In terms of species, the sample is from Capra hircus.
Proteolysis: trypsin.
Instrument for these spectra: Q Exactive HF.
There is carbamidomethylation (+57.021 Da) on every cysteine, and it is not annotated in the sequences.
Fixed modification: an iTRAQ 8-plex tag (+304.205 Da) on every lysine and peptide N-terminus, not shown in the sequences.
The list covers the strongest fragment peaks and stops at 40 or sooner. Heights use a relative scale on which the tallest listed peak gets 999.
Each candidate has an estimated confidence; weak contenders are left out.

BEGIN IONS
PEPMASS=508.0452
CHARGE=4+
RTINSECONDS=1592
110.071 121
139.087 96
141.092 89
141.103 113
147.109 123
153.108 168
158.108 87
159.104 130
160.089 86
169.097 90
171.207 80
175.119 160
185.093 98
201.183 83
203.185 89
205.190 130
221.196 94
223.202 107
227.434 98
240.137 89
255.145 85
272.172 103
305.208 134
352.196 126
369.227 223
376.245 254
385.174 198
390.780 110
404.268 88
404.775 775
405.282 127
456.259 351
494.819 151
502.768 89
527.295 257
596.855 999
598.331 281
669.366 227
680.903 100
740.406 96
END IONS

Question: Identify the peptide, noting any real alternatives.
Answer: AKPTADPAAAASPPR 0.99

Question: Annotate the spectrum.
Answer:
internal PA-CO: 141.103
internal PA: 169.097
y1: 175.119
internal SP: 185.093
internal PAA: 240.137
y2-NH3: 255.145
y2: 272.172
y3-NH3: 352.196
y3: 369.227
b1: 376.245
internal PTAD: 385.174
b2(2+): 404.775
y4: 456.259
b4-H2O(2+): 494.819
y5: 527.295
b6(2+): 596.855
y6: 598.331
y7: 669.366
b8(2+): 680.903
y8: 740.406

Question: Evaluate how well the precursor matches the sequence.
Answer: Computed m/z 508.0467, giving -3.0 ppm error.